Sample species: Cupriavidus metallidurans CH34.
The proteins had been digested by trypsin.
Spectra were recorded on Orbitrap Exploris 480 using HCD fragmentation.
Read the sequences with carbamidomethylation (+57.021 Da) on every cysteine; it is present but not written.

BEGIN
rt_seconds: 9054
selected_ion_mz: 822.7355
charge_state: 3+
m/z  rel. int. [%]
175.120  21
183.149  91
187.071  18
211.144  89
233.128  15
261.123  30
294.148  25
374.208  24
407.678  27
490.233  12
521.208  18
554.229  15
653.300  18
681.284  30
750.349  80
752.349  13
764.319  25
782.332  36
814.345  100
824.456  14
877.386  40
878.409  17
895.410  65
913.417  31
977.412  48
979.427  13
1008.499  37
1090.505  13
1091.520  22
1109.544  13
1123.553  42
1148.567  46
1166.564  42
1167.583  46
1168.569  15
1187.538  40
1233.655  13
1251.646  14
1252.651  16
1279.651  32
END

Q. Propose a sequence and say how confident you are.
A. DADELHTLLTGLPLYPYMEM[Oxidation]K (high)

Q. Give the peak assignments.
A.
814.345 y6
183.149 internal LP-CO
211.144 internal LP
750.349 y6-CH4SO
895.410 b8
977.412 y7
1148.567 b11-H2O
1167.583 y20-NH3(2+)
1123.553 y9-CH4SO
1166.564 b11
1187.538 y9
1008.499 b9
782.332 b7
1279.651 b12
913.417 y7-CH4SO
261.123 internal YP
681.284 b6
407.678 y6(2+)
764.319 b7-H2O
294.148 y2
374.208 internal PLY
653.300 y5-CH4SO
187.071 b2
521.208 internal PYME
554.229 y4
233.128 internal YP-CO
1090.505 y8
1109.544 b10
490.233 y4-CH4SO

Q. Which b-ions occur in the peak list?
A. b2, b6, b7, b8, b9, b10, b11 and b12.

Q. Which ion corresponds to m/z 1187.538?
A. The peak at m/z 1187.538 belongs to y9, i.e. the last 9 residues (PLYPYMEMK), charge 1+.

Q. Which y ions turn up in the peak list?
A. y2, y4, y6, y7, y8 and y9.